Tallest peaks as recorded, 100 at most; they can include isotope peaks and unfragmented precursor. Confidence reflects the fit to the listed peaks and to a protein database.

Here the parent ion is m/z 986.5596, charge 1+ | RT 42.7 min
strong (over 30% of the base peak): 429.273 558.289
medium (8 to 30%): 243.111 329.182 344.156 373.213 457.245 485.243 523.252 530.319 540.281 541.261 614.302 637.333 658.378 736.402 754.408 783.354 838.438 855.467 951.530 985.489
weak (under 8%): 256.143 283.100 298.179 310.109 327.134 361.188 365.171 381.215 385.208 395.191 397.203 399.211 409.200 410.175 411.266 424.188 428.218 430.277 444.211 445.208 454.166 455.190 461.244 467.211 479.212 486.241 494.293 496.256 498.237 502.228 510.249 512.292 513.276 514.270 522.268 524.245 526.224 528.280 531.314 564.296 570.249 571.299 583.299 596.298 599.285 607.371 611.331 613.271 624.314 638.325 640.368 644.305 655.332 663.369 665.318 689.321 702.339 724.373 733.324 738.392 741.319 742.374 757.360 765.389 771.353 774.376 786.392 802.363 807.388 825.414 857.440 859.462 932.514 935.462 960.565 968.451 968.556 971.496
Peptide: TINQTPVTL (99%)
Theoretical neutral mass: 985.5444 Da
Mass error: +8.0 ppm
Matched intensity: 57%
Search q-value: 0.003
Precursor neutral mass: 985.552 Da
Order taken from the database: T1-N3
Assignments: 429.273 is y4, 530.319 is y5, 658.378 is y6, 329.182 is b3, 457.245 is b4, 558.289 is b5, 655.332 is b6, 754.408 is b7, 855.467 is b8, 411.266 is y4-H2O, 640.368 is y6-H2O, 540.281 is b5-H2O, 541.261 is b5-NH3, 637.333 is b6-H2O, 638.325 is b6-NH3, 736.402 is b7-H2O, 838.438 is b8-NH3, 968.556 is p-H2O, 243.111 is internal NQ, 298.179 is internal TPV, 344.156 is internal NQT, 430.277 is y4 isotope, 531.314 is y5 isotope

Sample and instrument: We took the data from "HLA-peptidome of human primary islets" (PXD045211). Sample source (organism): Homo sapiens. Experimental condition: material: pancreatic islets; clinical group: non-diabetic donor; treatment: none (untreated); extract: HLA class I-bound peptides (W6/32 immunoprecipitation). Proteolytic digestion was not part of the sample preparation. Measured on timsTOF SCP.